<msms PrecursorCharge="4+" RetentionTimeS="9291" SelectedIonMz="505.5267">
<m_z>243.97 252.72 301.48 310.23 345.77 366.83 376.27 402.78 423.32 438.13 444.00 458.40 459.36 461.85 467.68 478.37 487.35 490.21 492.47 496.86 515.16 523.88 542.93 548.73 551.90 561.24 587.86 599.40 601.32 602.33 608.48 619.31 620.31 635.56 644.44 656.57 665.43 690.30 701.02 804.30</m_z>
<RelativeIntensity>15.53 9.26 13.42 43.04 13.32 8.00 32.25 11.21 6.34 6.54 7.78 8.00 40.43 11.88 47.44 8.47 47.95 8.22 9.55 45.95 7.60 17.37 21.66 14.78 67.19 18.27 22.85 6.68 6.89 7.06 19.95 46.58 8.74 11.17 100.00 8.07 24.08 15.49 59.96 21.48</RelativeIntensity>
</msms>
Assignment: [TMT6plex]-MEAENLEQLIDQK[TMT6plex] - very high, 99%
Modified residues: a TMT 6/10/11-plex tag on the N-terminus and a TMT 6/10/11-plex tag on K13 | Calculated mass: 2018.0760 Da | Matched intensity: 77% | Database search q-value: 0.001 | Protein match: Laminin subunit gamma-1 (LAMC1, P11047) | Precursor neutral mass: 2018.078 Da | Stretches of unproven order: M1-E2
Annotation: [(252.72, "y2++"), (310.23, "y3++"), (345.77, "b4++"), (366.83, "y4++"), (376.27, "y1"), (402.78, "b5++"), (423.32, "y5++"), (459.36, "b6++"), (478.37, "y6-H2O++"), (487.35, "y6++"), (490.21, "b2"), (523.88, "b7++"), (542.93, "y7-H2O++"), (551.90, "y7++"), (561.24, "b3"), (587.86, "b8++"), (599.40, "y8-H2O++"), (601.32, "y3-H2O"), (602.33, "y3-NH3"), (608.48, "y8++"), (619.31, "y3"), (620.31, "y3 13C"), (644.44, "b9++"), (665.43, "y9++"), (690.30, "b4"), (701.02, "b10++"), (804.30, "b5")]

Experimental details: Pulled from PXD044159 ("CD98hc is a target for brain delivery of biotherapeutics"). The sample was taken from Homo sapiens. Proteolysis was carried out with trypsin. How were the spectra acquired? On Orbitrap Fusion, using CID. The fragment scans are low resolution (about ±0.5 m/z).